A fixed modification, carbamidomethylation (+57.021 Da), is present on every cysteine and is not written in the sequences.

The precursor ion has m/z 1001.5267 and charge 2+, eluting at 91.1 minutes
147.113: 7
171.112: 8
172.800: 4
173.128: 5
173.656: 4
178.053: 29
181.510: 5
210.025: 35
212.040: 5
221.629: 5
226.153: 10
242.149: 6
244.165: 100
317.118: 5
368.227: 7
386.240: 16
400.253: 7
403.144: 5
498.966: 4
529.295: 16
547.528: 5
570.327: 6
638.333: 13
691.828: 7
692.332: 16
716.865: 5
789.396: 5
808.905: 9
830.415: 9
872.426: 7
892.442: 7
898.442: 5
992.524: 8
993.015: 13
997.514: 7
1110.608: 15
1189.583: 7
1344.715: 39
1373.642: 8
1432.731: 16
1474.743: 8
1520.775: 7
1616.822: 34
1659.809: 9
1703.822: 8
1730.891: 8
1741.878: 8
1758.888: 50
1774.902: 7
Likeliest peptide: KVASPSPSGSVLFTDEGVPK (0.99)
Modifications: none
Chemical formula: C89H144N22O30
Theoretical neutral mass: 2001.0419 Da
Mass error: -1.5 ppm
Backbone bonds with an ion: 11 of 19
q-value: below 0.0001
Species: Homo sapiens
Stretches of unproven order: K1-V2, P5-S6, P7-V11, F13-D15
Peaks accounted for: y1 +K = 147.113, y2 +P = 244.165, y4 +GV = 400.253, y5 +E = 529.295, y8 +FTD = 892.442, y14 = 1432.731, y14++ = 716.865, y16 +PS = 1616.822, y16++ = 808.905, y17 +S = 1703.822, y18 +A = 1774.902, b4 = 386.240, b6 +PS = 570.327, b11 = 997.514, b12 +L = 1110.608, b17 = 1659.809, b17++ = 830.415, b18 +V = 1758.888, y2-H2O = 226.153, b4-H2O = 368.227, b18-NH3 = 1741.878, a18 = 1730.891, precursor-H2O++ = 992.524, precursor-NH3++ = 993.015, internal-VA = 171.112, internal-TDEG = 403.144

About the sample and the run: The study covers Homo sapiens and Mus musculus. The proteins underwent trypsin digestion. Instrument for these spectra: Q Exactive.